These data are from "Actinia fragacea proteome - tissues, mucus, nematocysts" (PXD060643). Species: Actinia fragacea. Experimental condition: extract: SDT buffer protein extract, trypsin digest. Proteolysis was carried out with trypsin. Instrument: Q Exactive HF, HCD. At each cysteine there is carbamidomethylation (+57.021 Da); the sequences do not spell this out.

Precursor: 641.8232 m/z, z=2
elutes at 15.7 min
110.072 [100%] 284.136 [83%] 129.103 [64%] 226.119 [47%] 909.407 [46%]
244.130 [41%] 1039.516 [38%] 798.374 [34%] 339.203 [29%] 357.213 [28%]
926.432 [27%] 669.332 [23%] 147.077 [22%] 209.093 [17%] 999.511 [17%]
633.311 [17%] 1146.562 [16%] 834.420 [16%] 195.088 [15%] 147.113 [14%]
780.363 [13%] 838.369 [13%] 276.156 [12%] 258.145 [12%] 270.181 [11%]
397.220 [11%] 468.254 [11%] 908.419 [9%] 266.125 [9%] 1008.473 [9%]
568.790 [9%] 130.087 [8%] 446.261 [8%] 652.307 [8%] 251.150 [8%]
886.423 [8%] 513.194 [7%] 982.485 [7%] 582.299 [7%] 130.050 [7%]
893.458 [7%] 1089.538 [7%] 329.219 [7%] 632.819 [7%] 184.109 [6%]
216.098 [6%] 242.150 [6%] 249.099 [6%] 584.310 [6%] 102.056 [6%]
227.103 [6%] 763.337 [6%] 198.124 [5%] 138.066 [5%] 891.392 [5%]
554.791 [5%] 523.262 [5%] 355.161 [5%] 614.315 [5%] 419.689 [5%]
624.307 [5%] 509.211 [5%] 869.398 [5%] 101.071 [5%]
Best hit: DKLQESNALHQ
How sure: high
Modifications: none
Calculated mass: 1281.6313 Da
Precursor mass error: +0.4 ppm
Share of listed intensity explained: 70%
Bond coverage: 10 of 10
Protein match: Spectrin alpha chain, non-erythrocytic 1-like (LOC116308157, A0A6P8J9G7)
Measured neutral mass: 1281.632 Da
Order not shown by the fragments: none
Marked peaks: 101.071 [imm Q], 102.056 [imm E], 110.072 [imm H], 130.050 [y1-NH3], 147.077 [y1], 226.119 [b2-H2O], 227.103 [b2-NH3], 242.150 [int(LQ)], 244.130 [b2], 251.150 [int(LH)], 266.125 [y2-H2O], 284.136 [y2], 329.219 [a3], 339.203 [b3-H2O], 357.213 [b3], 397.220 [y3], 468.254 [y4], 568.790 [b10^2], 582.299 [y5], 584.310 [y10^2], 614.315 [b5], 632.819 [p-H2O^2], 633.311 [p-NH3^2], 652.307 [y6-NH3], 669.332 [y6], 780.363 [y7-H2O], 798.374 [y7], 869.398 [b8-NH3], 886.423 [b8], 908.419 [y8-H2O], 909.407 [y8-NH3], 926.432 [y8], 982.485 [b9-NH3], 999.511 [b9], 1039.516 [y9]